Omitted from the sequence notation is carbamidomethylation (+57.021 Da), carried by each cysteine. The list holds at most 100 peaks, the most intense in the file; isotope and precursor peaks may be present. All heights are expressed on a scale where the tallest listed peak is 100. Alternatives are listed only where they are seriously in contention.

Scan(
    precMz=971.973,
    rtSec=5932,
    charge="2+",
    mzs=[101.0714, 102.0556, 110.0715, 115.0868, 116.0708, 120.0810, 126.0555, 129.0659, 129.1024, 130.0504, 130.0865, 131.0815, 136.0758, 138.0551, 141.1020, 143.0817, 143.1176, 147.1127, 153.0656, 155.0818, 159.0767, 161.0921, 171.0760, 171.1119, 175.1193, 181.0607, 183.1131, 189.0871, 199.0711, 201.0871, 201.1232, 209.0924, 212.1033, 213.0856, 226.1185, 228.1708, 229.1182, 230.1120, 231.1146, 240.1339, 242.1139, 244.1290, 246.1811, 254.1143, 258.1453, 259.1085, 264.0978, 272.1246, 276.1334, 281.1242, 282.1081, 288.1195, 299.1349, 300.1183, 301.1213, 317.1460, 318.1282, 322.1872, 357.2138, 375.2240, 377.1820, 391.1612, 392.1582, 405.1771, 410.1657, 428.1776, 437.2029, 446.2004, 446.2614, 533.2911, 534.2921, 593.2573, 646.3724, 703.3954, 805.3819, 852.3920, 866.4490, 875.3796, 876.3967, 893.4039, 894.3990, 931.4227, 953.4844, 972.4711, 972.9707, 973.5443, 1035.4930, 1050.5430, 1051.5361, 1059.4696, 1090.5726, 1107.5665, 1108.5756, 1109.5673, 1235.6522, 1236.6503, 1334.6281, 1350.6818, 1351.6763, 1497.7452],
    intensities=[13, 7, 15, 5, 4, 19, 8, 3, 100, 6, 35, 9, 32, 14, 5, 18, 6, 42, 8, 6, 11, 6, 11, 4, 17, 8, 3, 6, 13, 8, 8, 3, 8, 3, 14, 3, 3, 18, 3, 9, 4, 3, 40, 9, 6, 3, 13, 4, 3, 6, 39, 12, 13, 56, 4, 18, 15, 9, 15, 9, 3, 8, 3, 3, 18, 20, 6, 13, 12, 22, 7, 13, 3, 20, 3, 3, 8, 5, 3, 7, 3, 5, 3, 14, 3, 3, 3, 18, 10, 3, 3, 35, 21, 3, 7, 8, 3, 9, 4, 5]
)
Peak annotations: y1+ = 147.1127; y2+ = 246.1811; y3+ = 375.2240; y4+ = 446.2614; y5+ = 533.2911; y6+ = 646.3724; y7+ = 703.3954; y8+ = 866.4490; y9+ = 953.4844; y10+ = 1050.5430; y11+ = 1107.5665; y12+ = 1235.6522; b8+ = 893.4039; y1-H2O+ = 129.1024; y1-NH3+ = 130.0865; y2-H2O+ = 228.1708; y3-H2O+ = 357.2138; b8-NH3+ = 876.3967; b10-H2O+ = 1059.4696; int GLS-H2O = 240.1339; int GPS = 242.1139; int GLS = 258.1453; int SAE = 288.1195; int STQ-H2O = 299.1349; int STQ = 317.1460; int TQF = 377.1820; int GPSY = 405.1771; imm. Q = 101.0714; imm. E = 102.0556; imm. F = 120.0810; imm. Y = 136.0758; y5+ isotope = 534.2921; y11+ isotope = 1108.5756; y12+ isotope = 1236.6503
Assignment: (carb)-SSTQFNKGPSYGLSAEVK
Confidence: 90%
Not ruled out: none close
PTMs: carbamylation on the N-terminus | Formula: C84H131N23O30 | Backbone bonds with an ion: 12 of 17 | Protein: Calponin-2 (CNN2, Q99439) | Position in protein: 2-19 | Organism: Homo sapiens

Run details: Organism(s): Homo sapiens. Recorded for this sample: material: primary fibroblasts; treatment: untreated control; extract: cytoplasmic fraction; method: LC-MS/MS data-dependent, Q Exactive, label-free. The protease here was trypsin. Fragmentation method: HCD.